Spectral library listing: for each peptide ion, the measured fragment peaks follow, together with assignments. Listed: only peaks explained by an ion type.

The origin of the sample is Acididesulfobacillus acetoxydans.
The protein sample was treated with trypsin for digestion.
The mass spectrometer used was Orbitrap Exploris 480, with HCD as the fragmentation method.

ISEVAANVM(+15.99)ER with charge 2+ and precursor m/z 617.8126
102.056	23	immonium E
158.094	12	y1-NH3
173.130	15	a2
175.120	37	y1
183.114	24	b2-H2O
201.125	39	b2
312.158	51	b3-H2O
316.152	16	SEV internal
330.170	24	b3
387.193	14	SEVA internal
451.200	9	y3
482.257	7	b5-H2O
550.270	16	y4
600.314	76	y5-CH4SO
609.309	11	precursor-NH3++
664.308	33	y5
735.351	71	y6
742.389	69	y7-CH4SO
806.387	100	y7
905.465	40	y8
970.504	13	y9-CH4SO
1034.504	20	y9
1121.529	28	y10
Certainty: near certain, 99%